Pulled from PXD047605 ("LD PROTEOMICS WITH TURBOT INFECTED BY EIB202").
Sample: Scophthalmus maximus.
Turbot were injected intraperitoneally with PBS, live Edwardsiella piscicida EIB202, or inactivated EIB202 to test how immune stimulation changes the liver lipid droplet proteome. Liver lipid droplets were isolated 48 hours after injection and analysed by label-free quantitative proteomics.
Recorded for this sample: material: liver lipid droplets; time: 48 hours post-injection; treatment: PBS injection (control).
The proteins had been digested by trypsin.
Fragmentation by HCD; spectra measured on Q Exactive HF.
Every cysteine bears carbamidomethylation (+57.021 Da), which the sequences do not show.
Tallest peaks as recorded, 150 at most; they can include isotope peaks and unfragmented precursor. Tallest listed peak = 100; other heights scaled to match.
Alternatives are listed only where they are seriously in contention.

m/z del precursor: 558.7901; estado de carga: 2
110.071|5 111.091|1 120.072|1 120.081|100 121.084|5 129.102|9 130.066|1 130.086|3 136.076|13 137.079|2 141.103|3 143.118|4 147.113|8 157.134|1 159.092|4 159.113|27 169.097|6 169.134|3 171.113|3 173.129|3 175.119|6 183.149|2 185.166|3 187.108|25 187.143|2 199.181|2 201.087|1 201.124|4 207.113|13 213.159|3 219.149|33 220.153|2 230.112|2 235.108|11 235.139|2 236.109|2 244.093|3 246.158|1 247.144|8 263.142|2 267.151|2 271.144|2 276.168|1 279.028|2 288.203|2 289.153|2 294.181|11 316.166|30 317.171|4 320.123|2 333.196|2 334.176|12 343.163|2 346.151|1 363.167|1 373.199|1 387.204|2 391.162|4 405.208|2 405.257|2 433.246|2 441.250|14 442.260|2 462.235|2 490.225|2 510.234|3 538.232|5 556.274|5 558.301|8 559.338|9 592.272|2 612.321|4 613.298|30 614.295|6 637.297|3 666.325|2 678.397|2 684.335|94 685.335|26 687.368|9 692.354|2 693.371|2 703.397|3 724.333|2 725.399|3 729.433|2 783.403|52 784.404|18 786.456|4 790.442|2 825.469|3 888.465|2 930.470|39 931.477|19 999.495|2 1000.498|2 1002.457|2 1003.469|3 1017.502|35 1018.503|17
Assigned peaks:
mz,ion
147.11,y1
294.18,y2
441.25,y3
556.27,y4
613.30,y5
684.34,y6
783.40,y7
930.47,y8
1017.50,y9
187.11,b2
334.18,b3
433.25,b4
129.10,y1-18
130.09,y1-17
276.17,y2-18
666.33,y6-18
999.50,y9-18
169.10,b2-18
316.17,b3-18
159.11,a2
143.12,int VA-28
171.11,int VA
207.11,int SF-28
219.15,int FV-28
235.11,int SF
244.09,int AGD
247.14,int FV
320.12,int GDF
343.16,int VAGD
391.16,int AGDF
120.08,Imm-F
121.08,Imm-F isotope
220.15,int FV-28 isotope
236.11,int SF isotope
317.17,b3-18 isotope
685.34,y6 isotope
784.40,y7 isotope
931.48,y8 isotope
1000.50,y9-18 isotope
1018.50,y9 isotope
Peptide: VSFVAGDFFK, probability 99%
Mods: none
Chemical formula: C55H77N11O14
Error: +0.4 ppm
Intensity explained: 80%
Bond coverage: 9 of 9